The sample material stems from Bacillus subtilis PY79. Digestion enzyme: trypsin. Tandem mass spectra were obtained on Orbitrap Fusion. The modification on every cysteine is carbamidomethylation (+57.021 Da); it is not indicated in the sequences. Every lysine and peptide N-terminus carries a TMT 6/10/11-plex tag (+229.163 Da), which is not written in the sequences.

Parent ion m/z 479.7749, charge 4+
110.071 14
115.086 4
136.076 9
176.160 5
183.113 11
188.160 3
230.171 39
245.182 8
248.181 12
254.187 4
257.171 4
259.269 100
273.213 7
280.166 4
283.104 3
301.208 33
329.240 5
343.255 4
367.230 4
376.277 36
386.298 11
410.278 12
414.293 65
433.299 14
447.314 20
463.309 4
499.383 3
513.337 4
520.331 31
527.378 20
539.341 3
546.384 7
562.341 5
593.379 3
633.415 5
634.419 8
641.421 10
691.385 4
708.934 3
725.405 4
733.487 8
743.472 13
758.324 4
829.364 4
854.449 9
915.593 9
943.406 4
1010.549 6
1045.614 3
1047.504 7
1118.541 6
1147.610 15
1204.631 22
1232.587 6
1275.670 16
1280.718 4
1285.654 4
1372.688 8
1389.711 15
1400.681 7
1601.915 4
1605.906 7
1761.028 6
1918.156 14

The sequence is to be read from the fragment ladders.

Charge 4+ and m/z 479.7749 put the neutral mass of the precursor at 1915.070 Da.

Series: y; read from: C-terminus; start: water plus a proton (19.018):
y1 376.277: +357.259 = K(+229.16)
y2 447.314: +71.037 = A
y3 562.341: +115.027 = maybe D
y4 691.385: +129.044 = E
y5 854.449: +163.064 = Y
y6 1010.549: +156.100 = R
y7 1147.610: +137.061 = H
y8 1204.631: +57.021 = G
y9 1275.670: +71.039 = A
y10 1389.711: +114.041 = N
The whole peptide (MH+) lies 526.37 above the last y ion, matching an unresolved gap

b fragments, read from the N-terminus, starting with one proton (1.007):
b1 301.208: +300.201 = A with the terminal +229.16
b2 414.293: +113.085 = L/I
b3 527.378: +113.085 = L/I
b4 641.421: +114.043 = N

Together the steps give ALLNAGHRYE[gap 115.027]AK, with each open stretch written as its mass. Read L as L or I.

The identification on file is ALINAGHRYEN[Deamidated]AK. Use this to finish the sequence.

115.027: N[Deamidated], 115.027 by calculation
The peptide's calculated mass is 1915.068 Da.

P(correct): 0.99
Peak assignments: 110.07 -> imm. H; 136.08 -> imm. Y; 230.17 -> whole tag; 273.21 -> a1; 301.21 -> b1; 376.28 -> y1; 386.30 -> a2; 414.29 -> b2; 447.31 -> y2; 499.38 -> a3; 527.38 -> b3; 562.34 -> y3; 641.42 -> b4; 691.39 -> y4; 854.45 -> y5; 1010.55 -> y6; 1045.61 -> b8-NH3; 1147.61 -> y7; 1204.63 -> y8; 1275.67 -> y9; 1372.69 -> y10-NH3; 1389.71 -> y10